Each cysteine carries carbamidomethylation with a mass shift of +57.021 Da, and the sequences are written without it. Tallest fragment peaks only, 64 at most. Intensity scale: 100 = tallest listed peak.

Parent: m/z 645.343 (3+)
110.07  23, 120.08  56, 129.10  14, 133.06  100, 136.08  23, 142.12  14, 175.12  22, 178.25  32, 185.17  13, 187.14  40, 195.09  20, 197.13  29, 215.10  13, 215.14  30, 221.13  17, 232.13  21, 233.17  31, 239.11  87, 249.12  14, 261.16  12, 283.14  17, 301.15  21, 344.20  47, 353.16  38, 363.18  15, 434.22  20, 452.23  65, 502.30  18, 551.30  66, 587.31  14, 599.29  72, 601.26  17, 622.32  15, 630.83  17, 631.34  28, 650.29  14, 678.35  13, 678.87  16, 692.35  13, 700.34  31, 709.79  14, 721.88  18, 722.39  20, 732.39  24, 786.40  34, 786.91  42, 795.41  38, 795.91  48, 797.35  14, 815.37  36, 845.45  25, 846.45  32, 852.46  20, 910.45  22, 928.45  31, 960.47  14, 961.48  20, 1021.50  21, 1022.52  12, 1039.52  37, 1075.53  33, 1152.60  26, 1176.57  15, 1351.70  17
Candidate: THNVVPFGIHASISELVN
Confidence: very strong, 99%
Competing matches: none close
Calculated mass: 1933.0058 Da
Explained intensity: 41%
Bond coverage: 9 of 17
Protein: Carbon monoxide dehydrogenase/acetyl-CoA synthase subunit beta (P27989)
Taxon: Moorella thermoacetica
Termini: one end was not made by the enzyme
Ions assigned: {"133.06": "y_1", "232.13": "y_2", "239.11": "b_2", "353.16": "b_3", "452.23": "b_4", "551.30": "b_5", "795.41": "b_7", "587.31": "b_11(2+)", "630.83": "b_12(2+)", "215.10": "y_2-NH3", "434.22": "b_4-H2O", "622.32": "b_12-NH3(2+)", "721.88": "b_14-H2O(2+)", "786.40": "b_15-H2O(2+)", "344.20": "internal VPF", "110.07": "immonium H", "120.08": "immonium F", "722.39": "b_14-H2O(2+) M+1", "786.91": "b_15-H2O(2+) M+1"}

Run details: Source species: Moorella thermoacetica ATCC 39073. The sample: strain: ATCC 39073. Protease used: trypsin. Fragmentation by HCD; spectra measured on Orbitrap Fusion Lumos.